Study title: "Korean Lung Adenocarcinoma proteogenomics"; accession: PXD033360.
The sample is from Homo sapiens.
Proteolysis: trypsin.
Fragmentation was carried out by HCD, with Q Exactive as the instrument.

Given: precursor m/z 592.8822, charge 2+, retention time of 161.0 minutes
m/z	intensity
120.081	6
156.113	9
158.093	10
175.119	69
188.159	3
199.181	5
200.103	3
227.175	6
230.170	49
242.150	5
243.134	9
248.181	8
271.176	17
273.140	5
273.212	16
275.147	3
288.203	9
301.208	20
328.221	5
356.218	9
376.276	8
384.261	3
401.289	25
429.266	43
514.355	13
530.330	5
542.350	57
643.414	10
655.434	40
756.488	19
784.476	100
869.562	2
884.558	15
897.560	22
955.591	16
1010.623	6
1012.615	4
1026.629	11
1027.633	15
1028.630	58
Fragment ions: 175.119 is y1+, 288.203 is y2+, 401.289 is y3+, 530.330 is y4+, 643.414 is y5+, 884.558 is y7+, 301.208 is b1+, 429.266 is b2+, 542.350 is b3+, 655.434 is b4+, 784.476 is b5+, 897.560 is b6+, 158.093 is y1-NH3+, 271.176 is y2-NH3+, 384.261 is y3-NH3+, 273.212 is a1+, 514.355 is a3+, 869.562 is a6+, 199.181 is internal IL-CO, 227.175 is internal IL, 242.150 is internal QI, 243.134 is internal LE, 356.218 is internal ILE, 230.170 is cleaved tag
Peptide: (+229.16)-AQILEILR
P(correct): 0.50
Competing matches: (+229.16)-AQLLELLR [0.50]
The I/L forms fit the peaks equally well.